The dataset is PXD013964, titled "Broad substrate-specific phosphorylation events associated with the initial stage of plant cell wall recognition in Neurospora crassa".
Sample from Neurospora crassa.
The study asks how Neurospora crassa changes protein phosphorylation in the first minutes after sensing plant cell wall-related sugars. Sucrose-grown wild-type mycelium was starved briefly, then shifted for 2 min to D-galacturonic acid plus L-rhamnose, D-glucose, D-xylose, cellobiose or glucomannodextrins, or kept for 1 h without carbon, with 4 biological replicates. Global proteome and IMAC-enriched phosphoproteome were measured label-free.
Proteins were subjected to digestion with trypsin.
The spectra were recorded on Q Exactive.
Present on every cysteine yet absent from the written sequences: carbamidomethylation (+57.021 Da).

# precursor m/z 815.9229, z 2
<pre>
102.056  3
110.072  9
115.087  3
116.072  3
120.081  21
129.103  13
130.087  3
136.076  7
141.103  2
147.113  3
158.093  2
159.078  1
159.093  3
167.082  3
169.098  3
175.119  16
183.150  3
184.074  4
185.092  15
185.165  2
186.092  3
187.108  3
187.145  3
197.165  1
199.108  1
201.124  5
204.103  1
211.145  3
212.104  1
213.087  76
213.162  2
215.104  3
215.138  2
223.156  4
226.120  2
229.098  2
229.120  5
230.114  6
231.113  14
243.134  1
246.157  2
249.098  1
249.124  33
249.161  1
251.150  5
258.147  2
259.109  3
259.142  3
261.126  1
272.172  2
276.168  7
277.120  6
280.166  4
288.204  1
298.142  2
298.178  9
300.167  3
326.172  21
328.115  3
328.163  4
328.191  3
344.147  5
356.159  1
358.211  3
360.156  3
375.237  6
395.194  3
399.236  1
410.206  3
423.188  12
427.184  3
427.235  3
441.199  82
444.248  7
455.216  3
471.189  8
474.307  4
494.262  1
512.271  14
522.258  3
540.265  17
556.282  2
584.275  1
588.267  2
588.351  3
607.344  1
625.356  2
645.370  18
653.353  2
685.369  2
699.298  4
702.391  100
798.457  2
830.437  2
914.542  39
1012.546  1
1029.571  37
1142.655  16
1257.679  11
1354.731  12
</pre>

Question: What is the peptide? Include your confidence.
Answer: {"EFPDLDVIGGNVVTR": 0.99}

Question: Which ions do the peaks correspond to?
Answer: 702.39 y7, 441.20 int PDLD, 213.09 int PD, 914.54 y9, 1029.57 y10, 249.12 a2, 326.17 int PDL, 120.08 imm(F), 645.37 y6, 540.27 int PDLDV, 1142.66 y11, 175.12 y1, 185.09 int PD-CO, 1354.73 y13, 1257.68 y12, 471.19 b4-H2O, 276.17 y2, 375.24 y3, 277.12 b2, 201.12 int VT, 344.15 int DLD, 229.12 int DL, 474.31 y4, 328.16 int GGNV, 699.30 b6-H2O, 259.11 b2-H2O, 259.14 y2-NH3, 360.16 int FPD, 588.35 y5, 102.06 a1, 358.21 y3-NH3, 215.10 int DV, 187.11 int DV-CO, 653.35 int PDLDVI, 213.16 int VI, 158.09 y1-NH3, 798.46 y8-NH3, 685.37 y7-NH3, 185.17 int VI-CO, 399.24 y8-H2O(2+), 584.28 b5-H2O, 1012.55 y10-NH3, 356.16 b3-H2O

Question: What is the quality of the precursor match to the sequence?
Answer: theoretical_mz=815.9254; error=-3.1 ppm.

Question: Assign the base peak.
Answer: You are looking at y7 at m/z 702.391, which corresponds to the last 7 residues (GGNVVTR), charge 1+.